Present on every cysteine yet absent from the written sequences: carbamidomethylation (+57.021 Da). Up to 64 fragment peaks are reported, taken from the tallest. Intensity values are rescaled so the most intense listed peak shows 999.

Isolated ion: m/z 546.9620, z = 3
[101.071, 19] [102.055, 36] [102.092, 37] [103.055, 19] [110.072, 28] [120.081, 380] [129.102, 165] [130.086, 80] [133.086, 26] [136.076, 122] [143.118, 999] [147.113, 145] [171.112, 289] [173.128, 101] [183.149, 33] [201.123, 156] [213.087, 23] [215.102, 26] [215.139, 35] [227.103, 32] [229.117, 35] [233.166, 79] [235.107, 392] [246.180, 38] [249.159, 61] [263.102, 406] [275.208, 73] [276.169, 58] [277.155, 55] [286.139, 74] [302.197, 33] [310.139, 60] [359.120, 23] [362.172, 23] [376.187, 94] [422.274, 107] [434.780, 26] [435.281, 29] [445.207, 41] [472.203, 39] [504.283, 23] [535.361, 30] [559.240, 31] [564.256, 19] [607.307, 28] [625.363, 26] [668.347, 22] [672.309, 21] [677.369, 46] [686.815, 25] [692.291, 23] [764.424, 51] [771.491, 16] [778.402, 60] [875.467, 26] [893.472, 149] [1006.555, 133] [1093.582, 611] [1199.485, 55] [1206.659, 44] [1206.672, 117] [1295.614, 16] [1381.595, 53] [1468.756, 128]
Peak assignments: y1 = 147.113; y2 = 275.208; y3 = 422.274; y4 = 535.361; y6 = 764.424; y7 = 893.472; y8 = 1006.555; y9 = 1093.582; y10 = 1206.672; y11++ = 677.369; y12 = 1468.756; b2 = 171.112; b3 = 286.139; y1-H2O = 129.102; y1-NH3 = 130.086; a2 = 143.118; internal LS-CO = 173.128; internal LS = 201.123; internal VD = 215.102; internal DI = 229.117; internal DF-CO = 235.107; internal DF = 263.102; internal FK = 276.169; internal END = 359.120; internal VDF = 362.172; internal DFL = 376.187; internal LEND = 472.203; internal DIFK = 504.283; imm. E = 102.055; imm. F = 120.081
Best match: AVDFLSLENDIFKK, probability 0.99
Chemical formula: C76H119N17O23 | Share of listed intensity explained: 80% | Backbone bonds with an ion: 11 of 13 | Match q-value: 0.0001 | Protein's organism: Danio rerio | Stretches of unproven order: A1-V2, N9-D10

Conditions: Organism of origin: Danio rerio. Recorded for this sample: material: larval heads. Protein digestion was performed with trypsin. Data were collected on Q Exactive. These are deconvoluted peaks, so an ion of higher charge, the precursor included, can appear at its 1+ m/z.